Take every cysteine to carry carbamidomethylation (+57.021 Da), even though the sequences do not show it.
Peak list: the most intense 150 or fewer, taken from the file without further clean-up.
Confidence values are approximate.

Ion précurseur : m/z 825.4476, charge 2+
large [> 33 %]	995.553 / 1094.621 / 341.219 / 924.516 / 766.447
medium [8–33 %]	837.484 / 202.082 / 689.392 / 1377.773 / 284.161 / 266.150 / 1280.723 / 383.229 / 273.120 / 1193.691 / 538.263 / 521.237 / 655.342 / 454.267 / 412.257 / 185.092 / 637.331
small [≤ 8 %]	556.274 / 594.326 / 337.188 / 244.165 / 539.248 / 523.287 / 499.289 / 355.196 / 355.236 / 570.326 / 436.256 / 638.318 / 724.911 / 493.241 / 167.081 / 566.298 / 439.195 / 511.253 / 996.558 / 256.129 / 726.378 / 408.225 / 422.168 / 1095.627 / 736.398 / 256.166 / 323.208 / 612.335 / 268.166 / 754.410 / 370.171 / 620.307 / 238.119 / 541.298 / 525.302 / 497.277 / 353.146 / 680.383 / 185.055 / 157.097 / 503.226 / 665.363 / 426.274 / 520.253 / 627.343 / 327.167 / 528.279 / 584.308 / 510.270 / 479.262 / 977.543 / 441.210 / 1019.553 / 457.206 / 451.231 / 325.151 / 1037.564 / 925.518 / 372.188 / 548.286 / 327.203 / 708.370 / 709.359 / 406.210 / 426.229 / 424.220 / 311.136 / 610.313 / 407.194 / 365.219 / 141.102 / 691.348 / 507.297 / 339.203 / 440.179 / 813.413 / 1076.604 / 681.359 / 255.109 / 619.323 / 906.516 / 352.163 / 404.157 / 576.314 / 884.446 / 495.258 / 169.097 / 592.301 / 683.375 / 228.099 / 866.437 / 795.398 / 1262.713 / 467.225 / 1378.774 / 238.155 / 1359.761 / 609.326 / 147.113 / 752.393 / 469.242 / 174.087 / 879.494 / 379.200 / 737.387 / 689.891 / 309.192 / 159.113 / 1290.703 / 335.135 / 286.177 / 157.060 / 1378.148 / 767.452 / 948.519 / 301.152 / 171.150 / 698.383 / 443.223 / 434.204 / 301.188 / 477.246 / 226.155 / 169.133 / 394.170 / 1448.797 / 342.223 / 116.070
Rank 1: SNAPSVVASAPVASAPPK (0.99)
PTMs: none
Formula: C72H120N20O24
Theoretical neutral mass: 1648.8784 Da
Bonds covered: 15 of 17
Protein: Dihydrolipoamide acetyltransferase component of pyruvate dehydrogenase complex (KIW84_066128, A0A9D4WGX6)
Location: 230-247
Species: Pisum sativum
Neutral mass: 1648.881 Da
Annotation:
int. AP-CO	141.102
y1	147.113
int. PS-CO	157.097
int. PS-H2O	167.081
int. AP	169.097
a2	174.087
b2-NH3	185.055
int. PS	185.092
b2	202.082
y2-H2O	226.155
int. APS-H2O	238.119
y2	244.165
b3-H2O	255.109
int. APS	256.129
int. APP	266.150
int. APV	268.166
b3	273.120
int. PSV	284.161
int. SVV	286.177
y3-H2O	323.208
int. ASAP	327.167
int. APVA	339.203
y3	341.219
y3 isotope	342.223
b4-H2O	352.163
b4-NH3	353.146
int. APSV	355.196
b4	370.171
int. PSVV	383.229
y4	412.257
b5-H2O	439.195
b5-NH3	440.179
int. PSVVA	454.267
b5	457.206
y5	499.289
int. PVASAP	523.287
a6	528.279
b6-H2O	538.263
b6-NH3	539.248
int. PSVVAS	541.298
b6	556.274
y6	570.326
a7	627.343
b7-H2O	637.331
b7-NH3	638.318
b7	655.342
y15-H2O^2+	680.383
y15^2+	689.392
y15^2+ isotope	689.891
a8	698.383
b8-H2O	708.370
b8-NH3	709.359
y16^2+	724.911
b8	726.378
y8	766.447
y8 isotope	767.452
b9-H2O	795.398
b9	813.413
y9	837.484
b10-H2O	866.437
b10	884.446
y10	924.516
y10 isotope	925.518
y11-H2O	977.543
y11	995.553
y11 isotope	996.558
y12-H2O	1076.604
y12	1094.621
y12 isotope	1095.627
y13	1193.691
y14-H2O	1262.713
y14	1280.723
y15-H2O	1359.761
y15	1377.773
y15 isotope	1378.774

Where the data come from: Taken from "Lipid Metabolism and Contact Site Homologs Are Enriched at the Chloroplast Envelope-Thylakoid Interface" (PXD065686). The origin of the sample is Lathyrus oleraceus. The sample: material: chloroplast membrane fraction; extract: sucrose gradient membrane fraction, in-gel tryptic digest. The enzyme used for digestion was trypsin. The peptides were measured on Orbitrap Eclipse.